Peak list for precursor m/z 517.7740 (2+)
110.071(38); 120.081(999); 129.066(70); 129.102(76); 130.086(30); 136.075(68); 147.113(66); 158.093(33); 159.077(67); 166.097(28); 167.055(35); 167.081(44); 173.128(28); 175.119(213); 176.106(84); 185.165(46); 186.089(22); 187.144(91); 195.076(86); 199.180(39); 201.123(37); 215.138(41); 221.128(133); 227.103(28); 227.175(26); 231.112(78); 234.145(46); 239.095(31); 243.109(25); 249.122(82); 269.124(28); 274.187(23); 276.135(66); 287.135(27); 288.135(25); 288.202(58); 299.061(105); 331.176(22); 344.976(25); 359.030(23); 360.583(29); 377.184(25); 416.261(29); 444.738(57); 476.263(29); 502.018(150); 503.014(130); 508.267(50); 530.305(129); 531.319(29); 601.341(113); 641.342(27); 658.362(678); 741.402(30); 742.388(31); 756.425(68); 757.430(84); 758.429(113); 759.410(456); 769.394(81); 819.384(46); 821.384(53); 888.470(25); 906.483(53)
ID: GAFTGANQIR
Match confidence: 0.99
Competing matches: none
PTMs: none
Elemental formula: C44H71N15O14
Error: +2.9 ppm
Explained intensity: 62%
Bonds covered: 8 of 9
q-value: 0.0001
Neutral mass: 1033.533 Da
Residues whose order the peaks leave open: G1-A2
Peak identities:
  120.08 immonium F
  129.07 b2
  158.09 y1-NH3
  159.08 int TG
  175.12 y1
  186.09 int AN
  221.13 int FT-CO
  231.11 int FT-H2O
  243.11 int NQ
  249.12 int FT
  276.14 b3
  288.20 y2
  377.18 b4
  416.26 y3
  444.74 y8-H2O++
  530.31 y4
  601.34 y5
  641.34 y6-NH3
  658.36 y6
  741.40 y7-H2O
  742.39 y7-NH3
  759.41 y7
  888.47 y8-H2O
  906.48 y8

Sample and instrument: The peptides come from proteins digested with trypsin. Setup: Q Exactive, HCD.